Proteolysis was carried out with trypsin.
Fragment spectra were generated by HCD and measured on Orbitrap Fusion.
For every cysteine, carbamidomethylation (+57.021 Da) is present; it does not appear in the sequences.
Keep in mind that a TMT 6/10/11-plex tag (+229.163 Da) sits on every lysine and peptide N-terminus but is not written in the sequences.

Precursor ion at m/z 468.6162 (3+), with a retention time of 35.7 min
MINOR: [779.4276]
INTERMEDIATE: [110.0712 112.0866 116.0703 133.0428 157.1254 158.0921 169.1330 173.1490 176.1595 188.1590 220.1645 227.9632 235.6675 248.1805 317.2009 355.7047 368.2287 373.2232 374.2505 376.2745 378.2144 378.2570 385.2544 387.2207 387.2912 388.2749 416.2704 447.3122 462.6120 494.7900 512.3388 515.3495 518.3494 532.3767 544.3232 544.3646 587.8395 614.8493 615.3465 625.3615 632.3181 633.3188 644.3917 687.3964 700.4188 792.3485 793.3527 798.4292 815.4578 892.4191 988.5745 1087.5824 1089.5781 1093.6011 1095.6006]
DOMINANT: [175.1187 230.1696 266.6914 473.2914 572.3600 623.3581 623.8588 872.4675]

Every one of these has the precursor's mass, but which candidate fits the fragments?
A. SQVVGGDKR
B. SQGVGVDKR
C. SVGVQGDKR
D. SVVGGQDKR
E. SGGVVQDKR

C.

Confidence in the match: almost certain, 99%
Ions assigned: 112.0866: imm. R-NH3, 158.0921: y1-NH3, 175.1187: y1, 230.1696: intact tag, 266.6914: y2^2, 317.2009: b1, 388.2749: a2, 416.2704: b2, 462.6120: p-H2O^3, 473.2914: b3, 494.7900: y7^2, 515.3495: y2-NH3, 532.3767: y2, 544.3232: y8^2, 544.3646: a4, 572.3600: b4, 687.3964: y4-NH3, 700.4188: b5, 815.4578: y5-NH3, 872.4675: b7, 988.5745: y7